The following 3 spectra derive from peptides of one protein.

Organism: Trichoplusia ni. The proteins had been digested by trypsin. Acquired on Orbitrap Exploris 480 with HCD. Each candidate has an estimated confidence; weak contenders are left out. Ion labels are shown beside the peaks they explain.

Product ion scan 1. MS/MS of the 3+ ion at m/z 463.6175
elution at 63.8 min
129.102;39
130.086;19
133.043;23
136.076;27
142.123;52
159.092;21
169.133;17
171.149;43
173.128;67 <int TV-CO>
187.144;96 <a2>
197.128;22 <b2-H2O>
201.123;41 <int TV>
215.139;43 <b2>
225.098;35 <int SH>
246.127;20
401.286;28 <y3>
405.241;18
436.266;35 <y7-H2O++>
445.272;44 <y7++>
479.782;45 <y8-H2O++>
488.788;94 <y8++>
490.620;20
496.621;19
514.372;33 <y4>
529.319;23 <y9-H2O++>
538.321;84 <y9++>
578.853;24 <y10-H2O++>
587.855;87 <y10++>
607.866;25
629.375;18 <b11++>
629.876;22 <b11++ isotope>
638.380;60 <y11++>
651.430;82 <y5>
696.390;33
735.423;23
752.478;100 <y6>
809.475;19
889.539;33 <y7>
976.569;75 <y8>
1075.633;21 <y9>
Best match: LTVVSHTHIRLI
Estimated probability: 99%

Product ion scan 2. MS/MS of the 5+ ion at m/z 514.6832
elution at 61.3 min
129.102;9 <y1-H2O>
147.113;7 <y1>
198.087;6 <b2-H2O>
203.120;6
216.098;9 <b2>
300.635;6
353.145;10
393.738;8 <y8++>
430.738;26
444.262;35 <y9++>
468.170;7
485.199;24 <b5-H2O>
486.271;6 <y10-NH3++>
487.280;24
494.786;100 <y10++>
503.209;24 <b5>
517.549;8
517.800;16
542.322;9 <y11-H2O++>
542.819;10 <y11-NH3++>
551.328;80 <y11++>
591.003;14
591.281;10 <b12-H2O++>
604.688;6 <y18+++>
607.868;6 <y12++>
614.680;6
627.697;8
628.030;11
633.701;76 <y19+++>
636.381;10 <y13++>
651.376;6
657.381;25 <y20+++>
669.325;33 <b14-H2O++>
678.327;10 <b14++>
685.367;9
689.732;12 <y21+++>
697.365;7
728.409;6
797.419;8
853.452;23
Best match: QSATDPASGRIDVGILTTGRGAAARK
Estimated probability: 99%

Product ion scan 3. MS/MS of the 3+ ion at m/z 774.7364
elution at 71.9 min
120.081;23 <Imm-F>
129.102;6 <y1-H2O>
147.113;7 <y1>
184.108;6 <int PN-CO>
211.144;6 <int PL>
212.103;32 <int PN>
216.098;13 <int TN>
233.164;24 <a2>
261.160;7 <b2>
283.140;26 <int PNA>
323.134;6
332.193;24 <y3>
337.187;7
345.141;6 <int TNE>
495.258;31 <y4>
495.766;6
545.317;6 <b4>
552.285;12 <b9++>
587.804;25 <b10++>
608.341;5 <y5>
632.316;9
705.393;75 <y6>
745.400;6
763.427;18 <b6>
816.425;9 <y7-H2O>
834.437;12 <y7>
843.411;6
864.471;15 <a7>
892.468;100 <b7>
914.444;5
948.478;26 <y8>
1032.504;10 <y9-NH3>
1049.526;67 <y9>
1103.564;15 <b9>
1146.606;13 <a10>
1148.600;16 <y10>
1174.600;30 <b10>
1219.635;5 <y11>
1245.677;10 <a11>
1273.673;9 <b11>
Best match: FIQRFAEPNAVTNEPLYGQK
Estimated probability: 99%

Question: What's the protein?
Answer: DNA replication licensing factor MCM4 (LOC113503128, A0A7E5WIZ7).

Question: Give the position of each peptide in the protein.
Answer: FIQRFAEPNAVTNEPLYGQK (174-193), QSATDPASGRIDVGILTTGRGAAARK (768-793), LTVVSHTHIRLI (850-861).

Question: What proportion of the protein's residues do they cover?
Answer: The protein has 861 residues and they cover 58 of them (7%).